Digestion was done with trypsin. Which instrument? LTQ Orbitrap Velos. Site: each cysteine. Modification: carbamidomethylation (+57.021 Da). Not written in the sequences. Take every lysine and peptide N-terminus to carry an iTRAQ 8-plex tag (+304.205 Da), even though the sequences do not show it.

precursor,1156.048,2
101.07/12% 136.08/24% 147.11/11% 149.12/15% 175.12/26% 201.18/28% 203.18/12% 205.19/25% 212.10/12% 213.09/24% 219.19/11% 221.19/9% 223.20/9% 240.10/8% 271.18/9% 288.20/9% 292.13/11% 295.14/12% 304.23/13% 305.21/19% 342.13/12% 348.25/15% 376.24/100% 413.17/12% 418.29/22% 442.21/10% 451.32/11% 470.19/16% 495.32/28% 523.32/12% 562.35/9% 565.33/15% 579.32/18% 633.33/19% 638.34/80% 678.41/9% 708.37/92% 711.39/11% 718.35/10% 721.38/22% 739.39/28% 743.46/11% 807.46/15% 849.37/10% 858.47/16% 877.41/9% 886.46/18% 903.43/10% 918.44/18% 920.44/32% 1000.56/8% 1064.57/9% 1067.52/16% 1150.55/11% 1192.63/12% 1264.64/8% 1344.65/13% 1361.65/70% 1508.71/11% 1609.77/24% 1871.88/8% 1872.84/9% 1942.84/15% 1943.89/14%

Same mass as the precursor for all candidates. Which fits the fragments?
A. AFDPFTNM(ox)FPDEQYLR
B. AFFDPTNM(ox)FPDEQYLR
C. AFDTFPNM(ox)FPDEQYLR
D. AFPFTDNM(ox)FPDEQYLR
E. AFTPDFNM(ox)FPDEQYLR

The answer is AFDTFPNM(ox)FPDEQYLR, option C. Number of matched b and y ions: 9 for A, 8 for B, 11 for C, 8 for D and 8 for E.

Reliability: very strong, 99%
Peak annotations: 376.24 b1, 708.37 y5, 638.34 b3, 1361.65 y11-CH4SO, 920.44 y7, 739.39 b4, 495.32 a2, 175.12 y1, 136.08 immonium Y, 213.09 int. PD, 721.38 b4-H2O, 305.21 tag ion, 579.32 y4, 886.46 b5, 1067.52 y8, 858.47 a5, 348.25 a1, 101.07 immonium Q, 342.13 int. PDE, 523.32 b2, 212.10 int. PN, 1508.71 y12-CH4SO, 1150.55 y9-CH4SO, 292.13 int. QY, 903.43 y7-NH3, 288.20 y2, 271.18 y2-NH3